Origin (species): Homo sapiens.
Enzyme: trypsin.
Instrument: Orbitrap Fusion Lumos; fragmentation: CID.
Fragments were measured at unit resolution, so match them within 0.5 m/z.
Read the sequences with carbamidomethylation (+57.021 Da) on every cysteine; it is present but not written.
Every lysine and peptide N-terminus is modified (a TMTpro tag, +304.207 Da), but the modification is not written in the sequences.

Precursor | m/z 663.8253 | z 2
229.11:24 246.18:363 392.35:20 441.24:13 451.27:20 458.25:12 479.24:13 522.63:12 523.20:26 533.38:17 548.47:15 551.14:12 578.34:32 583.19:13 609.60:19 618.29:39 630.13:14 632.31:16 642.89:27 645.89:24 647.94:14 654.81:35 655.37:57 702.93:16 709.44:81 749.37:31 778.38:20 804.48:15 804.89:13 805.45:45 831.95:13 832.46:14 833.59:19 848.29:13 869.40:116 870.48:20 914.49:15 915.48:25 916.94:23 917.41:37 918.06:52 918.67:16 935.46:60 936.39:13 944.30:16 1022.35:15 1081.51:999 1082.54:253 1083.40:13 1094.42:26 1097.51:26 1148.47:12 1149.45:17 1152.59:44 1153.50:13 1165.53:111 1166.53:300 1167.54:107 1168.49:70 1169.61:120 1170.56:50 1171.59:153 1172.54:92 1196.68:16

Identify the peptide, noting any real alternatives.
SSVMCPDAR
Est. probability: 99%
Also possible: none found

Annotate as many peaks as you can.
ion	m/z
y2-NH3	229.11
y2	246.18
b1	392.35
a2	451.27
b3	578.34
y5	618.29
parent-H2O^2+	654.81
b4	709.44
y6	749.37
b5	869.40
b5 iso1	870.48
y8-H2O	917.41
y8	935.46
y8 iso1	936.39
b7	1081.51
b7 iso1	1082.54
b8	1152.59
b8 iso1	1153.50